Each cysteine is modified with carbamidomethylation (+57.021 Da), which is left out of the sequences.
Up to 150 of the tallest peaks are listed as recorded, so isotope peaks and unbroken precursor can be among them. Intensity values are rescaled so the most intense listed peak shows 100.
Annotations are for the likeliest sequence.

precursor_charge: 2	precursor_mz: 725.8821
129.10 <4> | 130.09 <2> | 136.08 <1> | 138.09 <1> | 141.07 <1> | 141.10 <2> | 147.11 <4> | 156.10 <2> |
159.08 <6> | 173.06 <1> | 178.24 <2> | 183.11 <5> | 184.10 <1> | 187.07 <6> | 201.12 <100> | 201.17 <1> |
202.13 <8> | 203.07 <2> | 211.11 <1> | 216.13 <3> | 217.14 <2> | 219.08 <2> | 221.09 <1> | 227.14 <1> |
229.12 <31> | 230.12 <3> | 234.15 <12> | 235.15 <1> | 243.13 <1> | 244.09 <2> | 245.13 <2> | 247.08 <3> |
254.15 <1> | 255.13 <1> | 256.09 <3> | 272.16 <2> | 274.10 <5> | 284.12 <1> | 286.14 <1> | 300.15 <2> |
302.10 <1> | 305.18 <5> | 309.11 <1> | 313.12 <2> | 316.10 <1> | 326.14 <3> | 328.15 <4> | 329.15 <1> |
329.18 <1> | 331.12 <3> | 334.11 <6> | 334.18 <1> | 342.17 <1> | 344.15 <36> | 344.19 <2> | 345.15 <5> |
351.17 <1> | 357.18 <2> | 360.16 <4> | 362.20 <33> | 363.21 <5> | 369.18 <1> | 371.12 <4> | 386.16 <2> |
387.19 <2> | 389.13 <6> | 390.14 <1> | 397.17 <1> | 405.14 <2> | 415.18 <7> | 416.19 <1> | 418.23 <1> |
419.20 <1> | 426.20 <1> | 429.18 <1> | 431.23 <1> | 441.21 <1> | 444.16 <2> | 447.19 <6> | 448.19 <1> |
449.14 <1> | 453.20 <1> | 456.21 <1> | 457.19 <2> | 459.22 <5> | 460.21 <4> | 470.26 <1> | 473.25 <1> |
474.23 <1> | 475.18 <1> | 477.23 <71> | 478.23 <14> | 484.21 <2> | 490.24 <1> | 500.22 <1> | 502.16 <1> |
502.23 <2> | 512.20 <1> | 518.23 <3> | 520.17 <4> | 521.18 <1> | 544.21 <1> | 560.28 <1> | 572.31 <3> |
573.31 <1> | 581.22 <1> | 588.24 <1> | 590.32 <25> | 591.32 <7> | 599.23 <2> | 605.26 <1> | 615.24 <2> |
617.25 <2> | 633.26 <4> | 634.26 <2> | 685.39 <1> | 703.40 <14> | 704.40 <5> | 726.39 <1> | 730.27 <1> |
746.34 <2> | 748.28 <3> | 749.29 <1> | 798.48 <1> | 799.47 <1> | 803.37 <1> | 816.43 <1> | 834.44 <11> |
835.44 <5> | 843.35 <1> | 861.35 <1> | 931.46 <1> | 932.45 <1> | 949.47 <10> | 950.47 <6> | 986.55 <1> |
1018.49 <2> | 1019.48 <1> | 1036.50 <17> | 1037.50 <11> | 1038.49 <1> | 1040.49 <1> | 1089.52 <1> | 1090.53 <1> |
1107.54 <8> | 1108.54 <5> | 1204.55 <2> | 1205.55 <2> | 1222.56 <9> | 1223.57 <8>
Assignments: none made
Best match: no reliable match
Measured neutral mass: 1449.750 Da

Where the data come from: The sample comes from Moorella thermoacetica ATCC 39073. Sample conditions: strain: ATCC 39073. Enzyme used for proteolysis: trypsin. The measurements used Orbitrap Fusion Lumos as the mass spectrometer and HCD for fragmentation.